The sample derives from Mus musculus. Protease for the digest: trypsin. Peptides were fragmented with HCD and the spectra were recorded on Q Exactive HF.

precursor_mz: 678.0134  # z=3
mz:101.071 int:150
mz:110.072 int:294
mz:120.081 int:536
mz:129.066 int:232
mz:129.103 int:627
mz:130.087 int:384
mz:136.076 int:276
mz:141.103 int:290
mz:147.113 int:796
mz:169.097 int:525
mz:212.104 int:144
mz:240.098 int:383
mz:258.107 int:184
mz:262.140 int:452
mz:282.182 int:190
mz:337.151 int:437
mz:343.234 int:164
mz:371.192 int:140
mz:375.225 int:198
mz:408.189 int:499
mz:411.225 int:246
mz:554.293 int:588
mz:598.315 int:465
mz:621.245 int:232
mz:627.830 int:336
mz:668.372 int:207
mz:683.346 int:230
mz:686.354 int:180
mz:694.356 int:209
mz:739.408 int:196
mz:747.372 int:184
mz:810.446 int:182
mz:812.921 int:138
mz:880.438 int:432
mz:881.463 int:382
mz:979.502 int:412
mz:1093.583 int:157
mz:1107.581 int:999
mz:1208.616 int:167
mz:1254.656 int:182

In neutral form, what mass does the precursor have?
It is 2031.018 Da, since (m/z − 1.00728) × 3 gives that value.

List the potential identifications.
[Gln->pyro-Glu]-QQPALEQFPEAAAHSTPVK, probability 0.99

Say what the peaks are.
101.071 immonium Q, 110.072 immonium H, 120.081 immonium F, 129.103 y1-H2O, 130.087 y1-NH3, 141.103 PA-CO internal, 147.113 y1, 169.097 PA internal, 212.104 a2, 240.098 b2, 258.107 EQ internal, 282.182 PAL internal, 337.151 b3, 343.234 y3, 371.192 LEQ internal, 408.189 b4, 411.225 PALE internal, 554.293 y11^2, 598.315 y17^3, 627.830 y12^2, 668.372 y6, 683.346 y13-NH3^2, 686.354 PALEQF internal, 739.408 y7, 747.372 y14-H2O^2, 810.446 y8, 812.921 y15^2, 1107.581 y11, 1254.656 y12